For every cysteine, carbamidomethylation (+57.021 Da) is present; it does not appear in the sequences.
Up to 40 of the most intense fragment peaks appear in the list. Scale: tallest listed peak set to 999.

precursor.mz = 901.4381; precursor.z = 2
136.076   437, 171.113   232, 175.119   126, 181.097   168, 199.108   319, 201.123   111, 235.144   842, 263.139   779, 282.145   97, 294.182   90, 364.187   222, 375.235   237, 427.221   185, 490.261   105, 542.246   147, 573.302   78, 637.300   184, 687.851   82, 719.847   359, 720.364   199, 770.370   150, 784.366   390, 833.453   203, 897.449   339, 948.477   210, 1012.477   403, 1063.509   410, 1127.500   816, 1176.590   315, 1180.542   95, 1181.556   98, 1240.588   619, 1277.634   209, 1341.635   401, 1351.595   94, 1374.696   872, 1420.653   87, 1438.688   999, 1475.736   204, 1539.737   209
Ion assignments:
- y1 +R, 175.119
- y3 +SI, 375.235
- y4 +D, 490.261
- y5 +M(+15.99), 637.300
- y6 +F, 784.366
- y7 +L, 897.449
- y8 +D, 1012.477
- y9 +D, 1127.500
- y10 +L, 1240.588
- y11 +T, 1341.635
- y12 +P, 1438.688
- y12²⁺, 719.847
- y13 +T, 1539.737
- y13²⁺, 770.370
- b2 +YV, 263.139
- b3 +T, 364.187
- y5-CH4SO, 573.302
- y6-CH4SO, 720.364
- y7-CH4SO, 833.453
- y8-CH4SO, 948.477
- y9-CH4SO, 1063.509
- y10-CH4SO, 1176.590
- y11-CH4SO, 1277.634
- y12-CH4SO, 1374.696
- y12-CH4SO²⁺, 687.851
- y13-CH4SO, 1475.736
- a2, 235.144
- internal TP-CO, 171.113
- internal TP-H2O, 181.097
- internal TP, 199.108
- internal VT, 201.123
- internal PTLD, 427.221
- internal PTLDD, 542.246
- imm Y, 136.076
Proposed peptides:
- YVTPTLDDLFM(+15.99)DSIR [high, 99%]
PTMs: oxidation on M11 | Formula: C80H124N18O27S | Monoisotopic mass: 1800.8604 Da | Error: +0.7 ppm | From protein: Transmembrane protein UsgS (SMACR_03523, A0A8S9A2Y1) | Order not shown by the fragments: Y1-V2, S13-I14

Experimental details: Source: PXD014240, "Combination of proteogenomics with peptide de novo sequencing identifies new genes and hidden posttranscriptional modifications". The sample was taken from Sordaria macrospora. Recorded for this sample: strain: R19027 (wild type); genotype: wild type; genome: PRJNA391581; material: mycelium; time: 7 days; medium: BMM liquid medium; method: trypsin digestion, pH 8. Proteins were digested with trypsin.